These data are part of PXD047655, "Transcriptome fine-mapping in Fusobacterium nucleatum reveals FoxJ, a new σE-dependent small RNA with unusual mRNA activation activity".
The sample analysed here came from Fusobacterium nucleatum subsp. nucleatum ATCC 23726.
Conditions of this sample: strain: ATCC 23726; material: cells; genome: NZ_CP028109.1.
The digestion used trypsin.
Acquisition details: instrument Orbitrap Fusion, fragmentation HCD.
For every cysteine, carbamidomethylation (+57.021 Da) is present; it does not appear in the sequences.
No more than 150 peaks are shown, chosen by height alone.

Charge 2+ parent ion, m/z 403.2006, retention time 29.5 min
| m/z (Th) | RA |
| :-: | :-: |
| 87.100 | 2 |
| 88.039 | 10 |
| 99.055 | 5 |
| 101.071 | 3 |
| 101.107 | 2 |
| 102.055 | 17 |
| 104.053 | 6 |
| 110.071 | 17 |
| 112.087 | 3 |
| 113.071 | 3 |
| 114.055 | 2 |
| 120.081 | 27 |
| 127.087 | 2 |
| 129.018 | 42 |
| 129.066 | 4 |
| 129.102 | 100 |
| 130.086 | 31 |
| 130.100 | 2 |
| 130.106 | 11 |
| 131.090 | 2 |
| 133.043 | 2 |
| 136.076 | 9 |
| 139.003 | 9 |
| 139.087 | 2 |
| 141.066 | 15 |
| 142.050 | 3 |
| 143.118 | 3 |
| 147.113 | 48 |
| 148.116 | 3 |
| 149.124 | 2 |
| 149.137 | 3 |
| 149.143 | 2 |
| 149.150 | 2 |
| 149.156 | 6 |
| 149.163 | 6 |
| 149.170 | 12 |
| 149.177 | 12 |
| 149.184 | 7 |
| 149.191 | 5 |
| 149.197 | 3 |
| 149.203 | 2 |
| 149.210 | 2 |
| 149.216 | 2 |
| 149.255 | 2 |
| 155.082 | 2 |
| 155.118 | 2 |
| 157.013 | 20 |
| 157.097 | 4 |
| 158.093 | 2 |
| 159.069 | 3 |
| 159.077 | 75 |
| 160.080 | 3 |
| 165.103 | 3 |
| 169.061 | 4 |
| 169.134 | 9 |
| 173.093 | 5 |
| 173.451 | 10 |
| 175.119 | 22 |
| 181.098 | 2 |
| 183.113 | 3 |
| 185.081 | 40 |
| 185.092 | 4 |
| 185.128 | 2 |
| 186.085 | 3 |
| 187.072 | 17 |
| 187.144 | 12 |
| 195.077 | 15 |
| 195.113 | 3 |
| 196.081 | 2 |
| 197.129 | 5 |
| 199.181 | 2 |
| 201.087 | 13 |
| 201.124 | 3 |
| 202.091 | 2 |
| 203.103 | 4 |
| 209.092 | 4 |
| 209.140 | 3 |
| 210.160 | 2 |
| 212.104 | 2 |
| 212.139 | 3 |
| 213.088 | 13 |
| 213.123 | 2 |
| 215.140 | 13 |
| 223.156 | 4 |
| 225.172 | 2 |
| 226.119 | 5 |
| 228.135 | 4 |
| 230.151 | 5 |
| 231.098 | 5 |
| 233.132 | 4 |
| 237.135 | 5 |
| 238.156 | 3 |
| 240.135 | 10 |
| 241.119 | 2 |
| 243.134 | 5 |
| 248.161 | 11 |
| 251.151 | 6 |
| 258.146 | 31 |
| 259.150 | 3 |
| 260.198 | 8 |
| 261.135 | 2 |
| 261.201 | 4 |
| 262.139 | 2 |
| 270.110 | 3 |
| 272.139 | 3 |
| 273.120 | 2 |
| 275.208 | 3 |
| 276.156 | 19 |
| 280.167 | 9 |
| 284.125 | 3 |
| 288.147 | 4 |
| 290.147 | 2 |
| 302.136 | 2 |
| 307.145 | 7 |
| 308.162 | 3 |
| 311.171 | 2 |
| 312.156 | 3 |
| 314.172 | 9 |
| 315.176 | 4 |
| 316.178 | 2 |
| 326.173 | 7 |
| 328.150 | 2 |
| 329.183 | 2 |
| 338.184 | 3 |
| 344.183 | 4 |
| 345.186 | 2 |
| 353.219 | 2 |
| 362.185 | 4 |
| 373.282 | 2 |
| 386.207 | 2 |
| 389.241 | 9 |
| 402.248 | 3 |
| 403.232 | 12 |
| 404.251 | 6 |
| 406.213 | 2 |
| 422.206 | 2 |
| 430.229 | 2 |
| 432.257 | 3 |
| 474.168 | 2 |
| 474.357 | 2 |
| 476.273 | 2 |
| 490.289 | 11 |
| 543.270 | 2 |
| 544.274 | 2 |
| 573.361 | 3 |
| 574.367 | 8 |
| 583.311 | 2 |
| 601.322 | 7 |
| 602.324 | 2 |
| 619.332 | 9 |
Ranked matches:
#1 DAETLEK, 95%
Mods: none
Elemental formula: C33H56N8O15
Calculated monoisotopic mass: 804.3865 Da
Matched intensity: 39%
Bonds covered: 5 of 6
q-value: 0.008
Protein: Polyribonucleotide nucleotidyltransferase (pnp, D5RFI6)
Location: 609-615
Precursor neutral mass: 804.387 Da
Order not fixed by the main ion series: D1-A2
Annotated peaks: 88.039 = a1, 101.107 = Imm-K, 102.055 = Imm-E, 129.102 = y1-H2O, 130.086 = y1-NH3, 130.106 = y1-H2O M+1, 131.090 = y1-NH3 M+1, 147.113 = y1, 148.116 = y1 M+1, 159.077 = a2, 160.080 = a2 M+1, 169.061 = b2-H2O, 187.072 = b2, 237.135 = y4-NH3++, 258.146 = y2-H2O, 259.150 = y2-H2O M+1, 276.156 = y2, 284.125 = int AET-H2O, 302.136 = int AET, 326.173 = int ETL-H2O, 344.183 = int ETL, 345.186 = int ETL M+1, 389.241 = y3, 490.289 = y4, 601.322 = y5-H2O, 602.324 = y5-H2O M+1, 619.332 = y5